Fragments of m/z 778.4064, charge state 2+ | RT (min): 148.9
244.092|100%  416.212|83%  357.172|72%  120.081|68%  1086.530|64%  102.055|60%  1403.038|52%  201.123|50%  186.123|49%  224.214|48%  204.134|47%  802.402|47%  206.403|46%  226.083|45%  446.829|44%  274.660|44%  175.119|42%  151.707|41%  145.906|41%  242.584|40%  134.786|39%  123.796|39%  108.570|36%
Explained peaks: 204.134: y2 +GK | 416.212: y4 +PD | 802.402: y8 | 1086.530: y11 +NAV | 244.092: b2 +EN | 357.172: b3 +L | 186.123: y2-H2O | 226.083: b2-H2O | 102.055: a1 | 201.123: int(VT)
Suggested sequence: ENLLNAVADVTPDGK, probability 90%
Mods: none
Molecular formula: C66H110N18O25
Explained intensity: 52%
Bond coverage: 6 of 14
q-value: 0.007
Source protein: Acyl-coenzyme A oxidase (LOC112290726, A9RZ70)
Location: 304-318
Protein's organism: Physcomitrium patens

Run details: The sample comes from Physcomitrium patens. 15N metabolic labelling of protonema, mill homogenisation, SDS extraction, FASP tryptic digestion; nanoLC C18 50 cm gradient on Q Exactive Plus, positive mode, top-12 HCD data-dependent acquisition. The protein sample was treated with trypsin for digestion. Fragmentation used: HCD.